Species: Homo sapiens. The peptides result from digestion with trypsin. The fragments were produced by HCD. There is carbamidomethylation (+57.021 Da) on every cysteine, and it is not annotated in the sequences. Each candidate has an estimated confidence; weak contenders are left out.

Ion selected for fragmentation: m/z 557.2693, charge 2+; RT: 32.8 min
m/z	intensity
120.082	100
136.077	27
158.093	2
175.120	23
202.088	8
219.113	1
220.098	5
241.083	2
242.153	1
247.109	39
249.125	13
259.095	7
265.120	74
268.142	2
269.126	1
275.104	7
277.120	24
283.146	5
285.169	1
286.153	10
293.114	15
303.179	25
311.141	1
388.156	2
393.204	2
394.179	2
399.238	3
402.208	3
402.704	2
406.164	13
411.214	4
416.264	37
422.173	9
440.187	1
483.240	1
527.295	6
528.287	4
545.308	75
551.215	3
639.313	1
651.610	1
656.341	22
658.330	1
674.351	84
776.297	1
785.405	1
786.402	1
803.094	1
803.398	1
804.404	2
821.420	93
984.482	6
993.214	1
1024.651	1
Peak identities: 175.120: y1 +R | 303.179: y2 +Q | 416.264: y3 +I | 545.308: y4 +E | 674.351: y5 +E | 821.420: y6 +F | 411.214: y6(2+) | 984.482: y7 +Y | 293.114: b2 +Q(deam)Y | 440.187: b3 +F | 158.093: y1-NH3 | 285.169: y2-H2O | 286.153: y2-NH3 | 399.238: y3-NH3 | 527.295: y4-H2O | 656.341: y5-H2O | 402.208: y6-H2O(2+) | 402.704: y6-NH3(2+) | 275.104: b2-H2O | 422.173: b3-H2O | 551.215: b4-H2O | 265.120: a2 | 241.083: int(EE-H2O) | 242.153: int(IQ) | 249.125: int(FE-CO) | 259.095: int(EE) | 277.120: int(FE) | 283.146: int(YF-CO) | 311.141: int(YF) | 388.156: int(FEE-H2O) | 406.164: int(FEE) | 120.082: F immonium | 136.077: Y immonium
Best candidate: Q(deam)YFEEIQR (confidence 99%)
Mods: deamidation on Q1
Calculated mass: 1112.5138 Da
Backbone bonds with an ion: 7 of 7
Protein: Nuclear receptor coactivator 5 (NCOA5, Q9HCD5)
Location: 183-190
Protein's organism: Homo sapiens
Measured neutral mass: 1112.524 Da
Stretches of unproven order: none